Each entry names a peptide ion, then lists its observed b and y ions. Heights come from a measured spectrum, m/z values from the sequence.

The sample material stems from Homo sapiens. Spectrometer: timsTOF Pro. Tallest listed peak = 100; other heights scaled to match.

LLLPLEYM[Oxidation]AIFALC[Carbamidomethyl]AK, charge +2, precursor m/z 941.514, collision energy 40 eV
378.181,65 "y3"
550.396,55 "b5"
679.439,76 "b6"
709.370,100 "y6"
842.502,62 "b7"
893.491,66 "y8"
1040.527,57 "y9"

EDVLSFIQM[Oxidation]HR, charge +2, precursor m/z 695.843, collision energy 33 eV
344.145,68 "b3"
459.213,100 "y3"
544.261,43 "b5"
587.272,69 "y4"
691.330,70 "b6"
700.356,60 "y5"
804.414,46 "b7"
934.456,24 "y7"
1047.540,62 "y8"

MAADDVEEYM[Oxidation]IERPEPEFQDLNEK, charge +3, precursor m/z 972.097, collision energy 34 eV
389.149,86 "b4"
504.176,80 "b5"
603.244,73 "b6"
751.368,72 "y12(2+)"
785.332,100 "b13(2+)"
861.329,67 "b8"
1027.480,46 "y16(2+)"
1345.627,47 "y11"

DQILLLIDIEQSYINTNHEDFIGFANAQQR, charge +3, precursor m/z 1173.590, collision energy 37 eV
244.093,100 "b2"
470.261,29 "b4"
583.345,82 "b5"
616.316,47 "y5"
696.429,95 "b6"
809.513,26 "b7"
891.443,18 "y8"
987.974,94 "y17(2+)"
1037.624,72 "b9"
1113.022,69 "y19(2+)"

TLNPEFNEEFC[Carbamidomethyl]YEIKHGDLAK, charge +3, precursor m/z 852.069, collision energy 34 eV
215.139,59 "b2"
816.389,66 "b7"
926.930,38 "y15(2+)"
1026.462,24 "b16(2+)"
1113.512,23 "y18(2+)"
1170.534,100 "y19(2+)"

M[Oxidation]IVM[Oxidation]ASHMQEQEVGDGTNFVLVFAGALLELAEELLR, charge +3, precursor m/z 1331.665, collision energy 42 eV
288.203,45 "y2"
401.287,39 "y3"
530.330,61 "y4"
659.372,100 "y5"
730.409,69 "y6"
772.938,62 "y14(2+)"
773.839,58 "b13(2+)"
843.493,74 "y7"
933.399,27 "b8"
972.536,50 "y8"
1061.458,37 "b9"
1069.453,52 "b19(2+)"
1085.620,44 "y9"
1118.987,33 "b20(2+)"
1175.529,30 "b21(2+)"
1198.704,27 "y10"
1225.063,28 "b22(2+)"
1298.598,36 "b23(2+)"
1326.763,19 "y12"
1334.116,48 "b24(2+)"
1338.218,21 "y25(2+)"
1362.627,36 "b25(2+)"
1397.800,20 "y13"
1398.146,38 "b26(2+)"
1511.230,28 "b28(2+)"
1632.293,22 "b30(2+)"

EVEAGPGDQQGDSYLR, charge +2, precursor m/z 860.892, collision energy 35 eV
288.203,100 "y2"
358.161,55 "b3"
429.198,38 "b4"
451.266,70 "y3"
486.219,85 "b5"
538.298,79 "y4"
710.347,46 "y6"
755.321,81 "b8"
838.405,47 "y7"
966.464,38 "y8"
1011.438,59 "b10"
1081.491,30 "y9"
1235.565,92 "y11"
1292.587,96 "y12"
1363.624,21 "y13"

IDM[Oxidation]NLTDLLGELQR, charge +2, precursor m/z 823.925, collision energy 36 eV
303.178,49 "y2"
490.197,59 "b4"
602.326,85 "y5"
603.281,47 "b5"
704.328,100 "b6"
715.410,39 "y6"
819.355,62 "b7"
828.494,49 "y7"
943.521,72 "y8"
1044.568,86 "y9"
1045.523,57 "b9"
1271.695,42 "y11"

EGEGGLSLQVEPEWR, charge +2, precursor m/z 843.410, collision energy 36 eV
373.135,90 "b4"
543.241,57 "b6"
587.294,8 "y4"
630.273,64 "b7"
716.336,80 "y5"
815.405,92 "y6"
871.416,58 "b9"
943.463,100 "y7"
970.484,72 "b10"
1056.547,94 "y8"
1143.579,52 "y9"

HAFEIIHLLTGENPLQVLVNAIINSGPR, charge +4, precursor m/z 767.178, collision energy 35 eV
209.103,77 "b2"
272.172,4 "y2"
329.193,49 "y3"
356.172,27 "b3"
416.225,49 "y4"
424.724,46 "b7(2+)"
471.262,60 "y9(2+)"
481.266,48 "b8(2+)"
485.214,25 "b4"
530.268,51 "y5"
537.808,37 "b9(2+)"
588.332,46 "b10(2+)"
598.298,35 "b5"
616.843,39 "b11(2+)"
626.872,34 "y12(2+)"
643.352,63 "y6"
681.364,100 "b12(2+)"
690.902,48 "y13(2+)"
711.382,80 "b6"
738.386,63 "b13(2+)"
756.436,51 "y7"
786.912,49 "b14(2+)"
795.970,50 "y15(2+)"
827.473,72 "y8"
843.454,48 "b15(2+)"
848.441,45 "b7"
907.483,68 "b16(2+)"
941.516,90 "y9"
957.018,33 "b17(2+)"
961.525,19 "b8"
1013.560,34 "b18(2+)"
1040.585,37 "y10"
1074.609,22 "b9"
1153.669,68 "y11"
1155.634,27 "b21(2+)"
1175.657,44 "b10"
1232.679,16 "b11"
1252.737,23 "y12"
1380.796,6 "y13"

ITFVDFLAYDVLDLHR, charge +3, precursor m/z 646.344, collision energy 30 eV
425.262,67 "y3"
540.289,37 "y4"
607.830,53 "y10(2+)"
653.373,20 "y5"
723.371,21 "b6"
738.878,100 "y12(2+)"
752.441,38 "y6"
788.412,30 "y13(2+)"
836.455,20 "b7"
861.946,37 "y14(2+)"
912.470,88 "y15(2+)"
1030.532,35 "y8"
1101.569,16 "y9"
1476.748,20 "y12"

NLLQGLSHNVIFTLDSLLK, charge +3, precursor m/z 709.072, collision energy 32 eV
228.134,93 "b2"
341.218,100 "b3"
526.298,43 "b5"
538.796,68 "b10(2+)"
575.340,31 "y5"
639.382,38 "b6"
688.424,86 "y6"
743.917,51 "y13(2+)"
789.472,87 "y7"
828.970,62 "y15(2+)"
892.999,52 "y16(2+)"
936.540,53 "y8"
949.541,61 "y17(2+)"
977.516,68 "b9"
1049.624,17 "y9"
1076.585,37 "b10"
1189.669,65 "b11"
1262.735,38 "y11"